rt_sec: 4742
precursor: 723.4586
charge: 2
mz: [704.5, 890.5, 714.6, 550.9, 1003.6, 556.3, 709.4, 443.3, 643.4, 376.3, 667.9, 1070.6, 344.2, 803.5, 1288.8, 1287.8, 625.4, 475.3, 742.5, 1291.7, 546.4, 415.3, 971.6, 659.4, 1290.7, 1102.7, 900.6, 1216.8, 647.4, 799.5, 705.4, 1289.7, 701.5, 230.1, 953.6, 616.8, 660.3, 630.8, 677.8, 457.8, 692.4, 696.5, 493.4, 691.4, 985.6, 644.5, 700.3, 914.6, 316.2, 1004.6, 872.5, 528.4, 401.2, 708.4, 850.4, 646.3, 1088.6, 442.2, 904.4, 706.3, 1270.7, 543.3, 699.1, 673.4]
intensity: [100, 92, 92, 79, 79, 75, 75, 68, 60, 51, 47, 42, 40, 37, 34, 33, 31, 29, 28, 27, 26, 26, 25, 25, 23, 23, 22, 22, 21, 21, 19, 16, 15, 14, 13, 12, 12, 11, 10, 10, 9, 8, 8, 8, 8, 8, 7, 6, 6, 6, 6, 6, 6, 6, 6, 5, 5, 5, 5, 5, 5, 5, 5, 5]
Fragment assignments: a1 = 316.2; b1 = 344.2; y1 = 376.3; a2 = 415.3; b2 = 443.3; y2 = 475.3; y8-H2O++ = 493.4; y3 = 546.4; b3 = 556.3; b4-H2O = 625.4; b4 = 643.4; b4 iso1 = 644.5; y4 = 647.4; y5 = 704.5; y5 iso1 = 705.4; parent-H2O++ = 714.6; b5 = 742.5; b6 = 799.5; y6 = 803.5; y7 = 890.5; b7 = 900.6; b8-H2O = 953.6; b8 = 971.6; y8-H2O = 985.6; y8 = 1003.6; y8 iso1 = 1004.6; b9 = 1070.6; y9 = 1102.7
Rank 1: [TMT6plex]-NVLSVGTAVK[TMT6plex], 99%
Modifications: a TMT 6/10/11-plex tag on the N-terminus and a TMT 6/10/11-plex tag on K10
Molecular formula: C59[13C]8H118N14[15N]2O18
Theoretical neutral mass: 1444.9019 Da
Share of listed intensity explained: 65%
Bonds covered: 9 of 9
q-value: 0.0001
Source protein: Protein NPAT (NPAT, Q14207)
Protein positions: 1219-1228

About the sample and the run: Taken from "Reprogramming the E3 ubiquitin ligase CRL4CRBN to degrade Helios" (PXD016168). Organism of origin: Homo sapiens. Sample conditions: run type: fraction series; strain: Jurkat; material: cells; health: T-cell acute lymphoblastic leukemia cell line; time: 4 hours; tmt channels: vehicle (DMSO) x3, ALV1 1 µM, ALV2 1 µM; fraction: 3. The digestion used trypsin. The instrument was Orbitrap Fusion Lumos, and the fragmentation method was CID. MS2 resolution: low (0.5 m/z tolerance).